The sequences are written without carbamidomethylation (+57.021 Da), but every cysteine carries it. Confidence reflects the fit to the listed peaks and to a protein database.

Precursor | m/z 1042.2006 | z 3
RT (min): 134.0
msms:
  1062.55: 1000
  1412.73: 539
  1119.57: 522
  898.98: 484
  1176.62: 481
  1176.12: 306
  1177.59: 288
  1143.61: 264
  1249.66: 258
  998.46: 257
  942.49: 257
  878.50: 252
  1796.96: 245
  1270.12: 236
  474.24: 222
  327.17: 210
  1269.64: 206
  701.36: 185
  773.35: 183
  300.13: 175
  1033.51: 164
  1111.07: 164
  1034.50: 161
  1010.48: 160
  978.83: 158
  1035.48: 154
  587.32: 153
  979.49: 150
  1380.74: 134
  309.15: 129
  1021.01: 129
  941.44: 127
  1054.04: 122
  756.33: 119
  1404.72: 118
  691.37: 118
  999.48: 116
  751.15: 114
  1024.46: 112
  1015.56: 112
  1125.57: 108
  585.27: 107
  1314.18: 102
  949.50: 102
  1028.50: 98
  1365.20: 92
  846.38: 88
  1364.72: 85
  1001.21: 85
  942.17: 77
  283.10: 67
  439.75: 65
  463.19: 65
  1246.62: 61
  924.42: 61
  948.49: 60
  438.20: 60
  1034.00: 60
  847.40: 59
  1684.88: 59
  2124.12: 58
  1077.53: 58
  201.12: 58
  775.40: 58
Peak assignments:
ion	m/z
b2-NH3+	283.10
b2+	300.13
internal QPT-H2O	309.15
internal QPT	327.17
y7++	439.75
internal PTQF	474.24
internal PTQFI	587.32
internal PTQFIN	701.36
b6-NH3+	756.33
b6+	773.35
y7+	878.50
y16++	898.98
y17++	949.50
y19-NH3++	1054.04
y19++	1062.55
y20-NH3++	1111.07
y20++	1119.57
y21++	1176.12
y21++ M+1	1176.62
y22++	1249.66
y12+	1380.74
y25++	1412.73
y16+	1796.96
y19+	2124.12
First choice: [Carbamyl]-QQPTQFINPETPGYVGFANLPNQVHRK with an M+1 precursor
Estimated confidence: 90%
Elemental formula: C140H211N41O41; Backbone bonds with an ion: 9 of 26; Protein match: Septin-2 (SEPTIN2, Q15019); Protein positions: 4-30; Neutral mass: 3123.580 Da (M+1 peak); Order not fixed by the main ion series: Q1-Q2, P3-Q5, P9-E10, P12-V15, G16-L20, P21-K27

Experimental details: Material from Homo sapiens was analysed. Recorded for this sample: material: cell lysate tryptic digest; method: 1D RP UHPLC-MS/MS, 240 min gradient. The sample was digested using trypsin. The data were collected using HCD fragmentation.